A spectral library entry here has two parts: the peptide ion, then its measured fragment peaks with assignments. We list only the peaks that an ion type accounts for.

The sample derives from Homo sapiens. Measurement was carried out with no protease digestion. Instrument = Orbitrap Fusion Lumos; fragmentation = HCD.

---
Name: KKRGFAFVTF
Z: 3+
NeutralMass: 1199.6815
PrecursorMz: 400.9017
peaks:
  120.0809: 100  # imm F
  129.1023: 7  # b2 2+
  166.0864: 57  # y1
  267.1339: 15  # y2
  344.7162: 4  # b6 2+
  409.7363: 9  # b7-NH3 2+
  418.2506: 33  # b7 2+
  467.7852: 19  # b8 2+
  509.3028: 4  # b9-H2O 2+
  518.3087: 4  # b9 2+
  688.4227: 9  # b6
  807.4995: 12  # a7
  835.4941: 21  # b7
  906.5653: 5  # a8
  934.5618: 4  # b8
Match probability: 99%

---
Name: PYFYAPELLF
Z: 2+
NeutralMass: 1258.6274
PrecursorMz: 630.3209
peaks:
  120.0808: 48  # imm F
  166.0862: 53  # y1
  199.1794: 7  # int(LL-CO)
  227.1022: 34  # int(PE)
  227.1748: 8  # int(LL)
  233.1282: 12  # a2
  261.1228: 21  # b2
  279.1700: 32  # y2
  311.1397: 9  # int(YF)
  332.1620: 10  # int(YAP)
  340.1854: 29  # int(PEL)
  408.1901: 36  # b3
  461.2019: 6  # int(YAPE)
  543.2597: 17  # a4
  571.2586: 28  # b4
  614.2983: 26  # a5
  618.3499: 8  # y5
  642.2924: 100  # b5
  840.3925: 10  # a7
  868.3879: 77  # b7
  953.4778: 17  # a8
  981.4709: 34  # b8
Match probability: 99%